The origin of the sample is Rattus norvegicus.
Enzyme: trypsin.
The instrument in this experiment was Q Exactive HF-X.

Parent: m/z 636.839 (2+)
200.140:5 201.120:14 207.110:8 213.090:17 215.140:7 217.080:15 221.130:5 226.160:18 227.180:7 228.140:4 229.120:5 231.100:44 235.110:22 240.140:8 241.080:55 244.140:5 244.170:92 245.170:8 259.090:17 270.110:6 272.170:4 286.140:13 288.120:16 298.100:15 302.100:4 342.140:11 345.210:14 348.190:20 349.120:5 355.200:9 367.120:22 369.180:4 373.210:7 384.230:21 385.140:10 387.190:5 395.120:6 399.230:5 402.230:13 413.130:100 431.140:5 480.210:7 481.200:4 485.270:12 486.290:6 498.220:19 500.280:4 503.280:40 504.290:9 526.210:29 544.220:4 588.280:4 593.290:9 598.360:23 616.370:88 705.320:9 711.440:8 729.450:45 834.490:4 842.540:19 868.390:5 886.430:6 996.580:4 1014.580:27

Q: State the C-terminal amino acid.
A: Lysine, K.

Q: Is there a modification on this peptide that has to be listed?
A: No modification to report.

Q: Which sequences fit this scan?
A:
1. EEGDLILTGTPK - almost certain, 99%

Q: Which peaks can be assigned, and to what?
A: {"b4-H2O": 413.130, "y2": 244.170, "y6": 616.370, "b2-H2O": 241.080, "y7": 729.450, "a2": 231.100, "y5": 503.280, "b5-H2O": 526.210, "y10": 1014.580, "y6-H2O": 598.360, "y4-H2O": 384.230, "y8": 842.540, "b2": 259.090, "a3": 288.120, "b3-H2O": 298.100, "y3": 345.210, "int. GDL": 286.140, "y4": 402.230, "y5-H2O": 485.270, "y7-H2O": 711.440, "int. LT": 215.140, "int. LTGT": 373.210, "b4": 431.140, "y10-H2O": 996.580, "b5": 544.220, "int. EGD": 302.100}